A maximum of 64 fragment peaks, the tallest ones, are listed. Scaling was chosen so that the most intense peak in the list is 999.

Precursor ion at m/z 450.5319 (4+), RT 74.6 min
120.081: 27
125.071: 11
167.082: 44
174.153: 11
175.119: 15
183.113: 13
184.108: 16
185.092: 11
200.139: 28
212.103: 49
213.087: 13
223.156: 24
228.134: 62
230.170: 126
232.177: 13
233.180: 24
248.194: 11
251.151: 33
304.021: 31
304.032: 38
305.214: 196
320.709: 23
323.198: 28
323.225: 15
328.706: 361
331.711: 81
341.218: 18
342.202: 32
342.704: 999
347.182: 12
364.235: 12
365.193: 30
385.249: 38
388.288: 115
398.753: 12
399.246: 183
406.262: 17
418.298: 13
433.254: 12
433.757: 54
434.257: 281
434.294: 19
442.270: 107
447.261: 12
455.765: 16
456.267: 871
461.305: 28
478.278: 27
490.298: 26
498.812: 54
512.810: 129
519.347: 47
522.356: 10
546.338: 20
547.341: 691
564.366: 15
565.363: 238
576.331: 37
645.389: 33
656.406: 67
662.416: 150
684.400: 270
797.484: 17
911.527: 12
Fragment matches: 565.363 [y2]; 662.416 [y3]; 331.711 [y3++]; 434.257 [b1]; 547.341 [b2]; 684.400 [b3]; 342.704 [b3++]; 797.484 [b4]; 399.246 [b4++]; 911.527 [b5]; 456.267 [b5++]; 512.810 [b6++]; 434.294 [y1-NH3]; 645.389 [y3-NH3]; 323.198 [y3-NH3++]; 447.261 [b5-H2O++]; 406.262 [a1]; 519.347 [a2]; 656.406 [a3]; 184.108 [internal PN-CO]; 200.139 [internal IN-CO]; 212.103 [internal PN]; 223.156 [internal LH-CO]; 228.134 [internal IN]; 251.151 [internal LH]; 341.218 [internal INL]; 364.235 [internal LHI]; 365.193 [internal HIN]; 478.278 [internal LHIN]; 305.214 [cleaved tag]
Possible identities:
1. [+304.2071]-ELHINLIPNK[+304.2071], 99%
Precursor mass error: +1.3 ppm
Share of listed intensity explained: 77%
Backbone bonds with an ion: 8 of 9
Precursor neutral mass: 1798.098 Da
Order not shown by the fragments: N9-K10

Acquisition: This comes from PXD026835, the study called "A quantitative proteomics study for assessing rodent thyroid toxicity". The analysed material came from Rattus norvegicus. Sample conditions: strain: Wistar (RjHan:WI), male; material: liver; fraction: 1. Protease: trypsin. MS instrument: Q Exactive HF | fragmentation: HCD.